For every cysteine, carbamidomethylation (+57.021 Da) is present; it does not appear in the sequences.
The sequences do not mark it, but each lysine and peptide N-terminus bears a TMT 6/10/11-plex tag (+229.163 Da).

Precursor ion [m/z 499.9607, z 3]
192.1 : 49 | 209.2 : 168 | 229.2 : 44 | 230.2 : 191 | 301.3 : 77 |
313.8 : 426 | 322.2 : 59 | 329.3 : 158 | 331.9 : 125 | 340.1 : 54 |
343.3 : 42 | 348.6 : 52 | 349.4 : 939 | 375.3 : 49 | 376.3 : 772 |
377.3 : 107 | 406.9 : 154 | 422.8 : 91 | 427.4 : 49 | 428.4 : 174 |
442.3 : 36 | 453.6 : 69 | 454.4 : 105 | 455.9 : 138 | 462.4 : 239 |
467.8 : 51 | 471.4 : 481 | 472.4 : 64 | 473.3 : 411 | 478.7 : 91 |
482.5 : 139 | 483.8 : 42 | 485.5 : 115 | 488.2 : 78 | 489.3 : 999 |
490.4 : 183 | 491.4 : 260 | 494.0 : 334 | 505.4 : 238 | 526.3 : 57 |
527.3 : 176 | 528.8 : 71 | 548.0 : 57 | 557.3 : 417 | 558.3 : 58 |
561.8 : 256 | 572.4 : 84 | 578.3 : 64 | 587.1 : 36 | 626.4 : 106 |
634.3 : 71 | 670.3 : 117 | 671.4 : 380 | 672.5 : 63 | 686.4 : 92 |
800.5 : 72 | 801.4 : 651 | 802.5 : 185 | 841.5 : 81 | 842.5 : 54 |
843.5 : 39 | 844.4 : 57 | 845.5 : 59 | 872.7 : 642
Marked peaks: 376.3 y1+ +K; 489.3 y2+ +L; 626.4 y3+ +H; 313.8 y3++; 349.4 y4++ +A; 406.9 y5++ +D; 528.8 y7++ +DE; 578.3 y8++ +V; 343.3 b1+ +I; 442.3 b2+ +V; 557.3 b3+ +D; 686.4 b4+ +E; 801.4 b5+ +D; 505.4 b7++ +AH; 561.8 b8++ +L; 462.4 y6-H2O++; 471.4 y6++ or y2-H2O+; 494.0 precursor-H2O+++; 377.3 y1+ 13C; 490.4 y2+ 13C; 558.3 b3+ 13C; 802.5 b5+ 13C
Proposed sequence: IVDEDAHLK
Match confidence: near certain
Modifications: only the fixed ones | Cleavages seen: 8 of 8 | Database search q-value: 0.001 | Protein: Pre-mRNA-splicing factor CWC26 (PAPYR_2436, A0ABQ8UUZ6) | Residues: 33-41 | Residues whose order the peaks leave open: none

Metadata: This one is from Paratrimastix pyriformis. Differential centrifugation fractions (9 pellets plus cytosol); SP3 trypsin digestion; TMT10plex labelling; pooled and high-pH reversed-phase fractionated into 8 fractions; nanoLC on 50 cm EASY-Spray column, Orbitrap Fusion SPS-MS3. Sample conditions: material: cells; tmt channels: differential centrifugation subcellular fractions (LOPIT). Protease for the digest: trypsin. Acquired on Orbitrap Fusion with CID. Fragment m/z values are accurate only to about 0.5.